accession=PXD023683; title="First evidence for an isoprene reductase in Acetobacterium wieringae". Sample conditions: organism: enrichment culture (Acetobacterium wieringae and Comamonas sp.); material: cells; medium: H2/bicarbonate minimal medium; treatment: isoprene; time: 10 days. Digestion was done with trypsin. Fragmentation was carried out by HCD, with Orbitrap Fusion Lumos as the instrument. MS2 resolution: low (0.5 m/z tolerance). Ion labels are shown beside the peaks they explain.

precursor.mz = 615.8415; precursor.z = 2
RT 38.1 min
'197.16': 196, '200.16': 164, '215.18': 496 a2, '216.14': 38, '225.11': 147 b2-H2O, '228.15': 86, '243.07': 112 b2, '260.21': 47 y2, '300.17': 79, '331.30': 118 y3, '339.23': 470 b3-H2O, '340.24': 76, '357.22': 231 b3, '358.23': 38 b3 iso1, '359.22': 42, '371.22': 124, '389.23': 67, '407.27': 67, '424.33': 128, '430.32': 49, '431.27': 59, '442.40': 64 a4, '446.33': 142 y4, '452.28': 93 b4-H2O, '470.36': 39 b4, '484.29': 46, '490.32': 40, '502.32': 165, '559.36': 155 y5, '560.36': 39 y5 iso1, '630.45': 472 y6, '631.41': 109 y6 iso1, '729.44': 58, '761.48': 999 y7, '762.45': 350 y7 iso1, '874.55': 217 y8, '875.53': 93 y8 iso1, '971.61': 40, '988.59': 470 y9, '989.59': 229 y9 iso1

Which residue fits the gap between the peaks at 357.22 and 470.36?
Spacing 113.14 -> leucine or isoleucine (L/I), residue mass 113.08.

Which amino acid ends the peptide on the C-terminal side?
Lysine [K].

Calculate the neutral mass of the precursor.
The calculation (m/z − 1.00728) × 2 returns 1229.668 Da.

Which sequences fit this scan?
EINIMAIDAIK
How sure: 99%
Next best: none in contention

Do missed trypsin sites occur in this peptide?
No missed sites.

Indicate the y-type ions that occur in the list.
y2, y3, y4, y5, y6, y7, y8 and y9.

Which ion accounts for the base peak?
You are looking at y7 at m/z 761.48, which corresponds to the last 7 residues (MAIDAIK), charge 1+.

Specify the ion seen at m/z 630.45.
The peak at m/z 630.45 comes from y6, that is, the last 6 residues (AIDAIK), charge 1+.